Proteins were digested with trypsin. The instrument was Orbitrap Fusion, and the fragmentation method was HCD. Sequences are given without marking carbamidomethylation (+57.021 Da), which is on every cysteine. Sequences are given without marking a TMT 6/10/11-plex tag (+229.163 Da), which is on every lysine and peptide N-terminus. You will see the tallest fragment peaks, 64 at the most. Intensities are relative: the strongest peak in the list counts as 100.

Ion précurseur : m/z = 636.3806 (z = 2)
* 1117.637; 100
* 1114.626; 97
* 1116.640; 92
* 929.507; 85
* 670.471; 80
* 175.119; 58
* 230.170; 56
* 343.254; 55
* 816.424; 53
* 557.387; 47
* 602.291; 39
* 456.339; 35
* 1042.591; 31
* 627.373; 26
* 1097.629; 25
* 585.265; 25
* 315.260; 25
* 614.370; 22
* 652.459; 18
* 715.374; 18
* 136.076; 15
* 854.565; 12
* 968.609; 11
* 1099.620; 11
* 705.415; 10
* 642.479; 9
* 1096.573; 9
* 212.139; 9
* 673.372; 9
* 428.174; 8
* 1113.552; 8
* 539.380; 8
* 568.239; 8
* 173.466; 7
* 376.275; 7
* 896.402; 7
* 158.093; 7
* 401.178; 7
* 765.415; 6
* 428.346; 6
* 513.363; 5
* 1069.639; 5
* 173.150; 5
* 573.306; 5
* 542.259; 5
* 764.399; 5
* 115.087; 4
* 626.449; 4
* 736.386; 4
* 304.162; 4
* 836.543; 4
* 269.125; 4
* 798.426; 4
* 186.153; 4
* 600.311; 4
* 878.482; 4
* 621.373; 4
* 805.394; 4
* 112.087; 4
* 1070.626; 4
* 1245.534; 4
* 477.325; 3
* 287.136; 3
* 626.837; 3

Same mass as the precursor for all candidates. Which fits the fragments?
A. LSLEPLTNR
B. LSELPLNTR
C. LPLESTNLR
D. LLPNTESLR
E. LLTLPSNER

The answer is E. Matched b and y ion counts: 4 for A, 4 for B, 4 for C, 6 for D and 11 for E.

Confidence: confident, 99%
Fragment assignments:
112.087 immonium R-NH3
158.093 y_1-NH3
175.119 y_1
230.170 whole tag
287.136 y_2-NH3
304.162 y_2
315.260 a_1
343.254 b_1
401.178 y_3-NH3
428.346 a_2
456.339 b_2
539.380 b_3-H2O
557.387 b_3
585.265 y_5-NH3
602.291 y_5
627.373 parent-H2O++
642.479 a_4
652.459 b_4-H2O
670.471 b_4
715.374 y_6
816.424 y_7
836.543 b_6-H2O
929.507 y_8
968.609 b_7